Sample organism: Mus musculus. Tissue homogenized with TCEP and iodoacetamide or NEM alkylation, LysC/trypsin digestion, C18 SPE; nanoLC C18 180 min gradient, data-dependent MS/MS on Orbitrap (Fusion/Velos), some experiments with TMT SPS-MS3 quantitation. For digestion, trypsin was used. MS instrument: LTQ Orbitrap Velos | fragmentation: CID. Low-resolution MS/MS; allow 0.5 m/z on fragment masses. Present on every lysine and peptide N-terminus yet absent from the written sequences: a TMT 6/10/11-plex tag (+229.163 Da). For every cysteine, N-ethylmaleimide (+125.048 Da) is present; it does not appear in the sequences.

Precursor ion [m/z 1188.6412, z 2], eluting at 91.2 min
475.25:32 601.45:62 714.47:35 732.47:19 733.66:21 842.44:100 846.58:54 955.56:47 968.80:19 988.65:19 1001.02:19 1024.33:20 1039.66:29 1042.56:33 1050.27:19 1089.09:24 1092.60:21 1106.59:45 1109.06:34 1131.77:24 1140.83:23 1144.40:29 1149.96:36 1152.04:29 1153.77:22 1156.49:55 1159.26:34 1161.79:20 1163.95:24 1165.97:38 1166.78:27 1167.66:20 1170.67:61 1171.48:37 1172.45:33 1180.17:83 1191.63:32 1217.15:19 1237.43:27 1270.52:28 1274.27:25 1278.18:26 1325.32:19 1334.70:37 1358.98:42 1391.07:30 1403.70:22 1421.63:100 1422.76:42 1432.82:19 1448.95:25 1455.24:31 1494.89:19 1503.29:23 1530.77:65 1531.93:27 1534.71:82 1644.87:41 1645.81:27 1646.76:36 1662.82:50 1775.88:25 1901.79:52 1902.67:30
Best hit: ENQLQLSCFINQEVK
Confidence in the match: 99%
Modified residues: only the fixed ones
Formula: C99[13C]8H172N24[15N]2O32S
Calculated mass: 2375.2561 Da
Precursor error: +5.0 ppm
Matched intensity: 47%
Backbone bonds with an ion: 9 of 14
Annotation: b(5)+ (842.44) | y(9)+ (1421.63) | y(10)+ (1534.71) | b(10)+ (1530.77) | b(3)+ (601.45) | y(5)+ (846.58) | b(13)+ (1901.79) | y(11)+ (1662.82) | b(6)+ (955.56) | y(7)+ (1106.59) | y(9)+ 13C (1422.76) | b(11)+ (1644.87) | y(8)+ (1334.70) | b(4)+ (714.47) | b(7)+ (1042.56) | y(2)+ (475.25) | b(13)+ 13C (1902.67) | b(8)+ (1270.52) | b(11)+ 13C (1645.81) | b(10)+ 13C (1531.93) | y(12)+ (1775.88) | y(9)-H2O+ (1403.70) | y(4)+ (732.47)